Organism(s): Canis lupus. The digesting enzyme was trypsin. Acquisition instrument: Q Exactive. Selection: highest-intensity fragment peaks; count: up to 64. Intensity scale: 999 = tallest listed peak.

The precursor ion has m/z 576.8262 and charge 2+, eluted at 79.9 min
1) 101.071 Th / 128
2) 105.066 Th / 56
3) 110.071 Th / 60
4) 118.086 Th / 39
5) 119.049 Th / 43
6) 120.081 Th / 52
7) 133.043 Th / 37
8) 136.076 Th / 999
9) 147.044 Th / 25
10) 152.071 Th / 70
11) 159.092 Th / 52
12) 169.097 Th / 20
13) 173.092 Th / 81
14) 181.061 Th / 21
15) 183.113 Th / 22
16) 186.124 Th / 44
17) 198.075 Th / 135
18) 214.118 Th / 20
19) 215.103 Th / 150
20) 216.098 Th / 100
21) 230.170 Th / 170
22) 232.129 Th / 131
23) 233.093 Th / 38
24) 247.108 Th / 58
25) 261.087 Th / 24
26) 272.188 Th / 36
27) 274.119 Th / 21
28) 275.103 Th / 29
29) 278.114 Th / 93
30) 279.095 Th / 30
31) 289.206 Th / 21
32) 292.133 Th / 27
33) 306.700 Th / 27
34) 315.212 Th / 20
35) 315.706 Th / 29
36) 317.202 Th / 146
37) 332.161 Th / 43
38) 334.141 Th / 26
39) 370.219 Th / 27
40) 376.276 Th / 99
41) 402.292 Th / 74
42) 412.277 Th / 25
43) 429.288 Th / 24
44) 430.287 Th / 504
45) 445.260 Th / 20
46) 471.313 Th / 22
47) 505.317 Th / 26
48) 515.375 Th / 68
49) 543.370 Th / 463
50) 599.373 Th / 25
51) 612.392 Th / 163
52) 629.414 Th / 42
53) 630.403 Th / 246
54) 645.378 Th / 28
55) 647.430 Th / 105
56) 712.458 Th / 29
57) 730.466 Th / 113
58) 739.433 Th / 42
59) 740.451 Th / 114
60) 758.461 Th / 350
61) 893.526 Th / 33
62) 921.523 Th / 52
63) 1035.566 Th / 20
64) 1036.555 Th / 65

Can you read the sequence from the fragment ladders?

The precursor m/z of 576.8262 at charge 2+ translates to a neutral mass of 1151.638 Da.

Reading the b ions from the N-terminus, with a proton (1.007) as the start:
b1 317.202: +316.195 = S with the terminal +229.16
b2 430.287: +113.085 = L/I
b3 543.370: +113.083 = L/I
b4 630.403: +87.033 = S
b5 758.461: +128.058 = Q
b6 921.523: +163.062 = Y
b7 1035.566: +114.043 = N
The last b ion falls 99.07 short of MH+ minus water, which corresponds to V

The peptide matched here is [TMT6plex]-SLISQYNV; its mass is calculated as 1151.639 Da. These steps cannot tell L from I.

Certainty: confident
Matched peaks: immonium Q at 101.071, y1 at 118.086, immonium Y at 136.076, y2-H2O at 214.118, y2-NH3 at 215.103, SQ internal at 216.098, cleaved tag at 230.170, y2 at 232.129, YN internal at 278.114, a1 at 289.206, b1 at 317.202, a2 at 402.292, b2-H2O at 412.277, b2 at 430.287, a3 at 515.375, b3 at 543.370, b4-H2O at 612.392, b4 at 630.403, a5 at 730.466, b5-H2O at 740.451, b5 at 758.461, a6 at 893.526, b6 at 921.523, b7 at 1035.566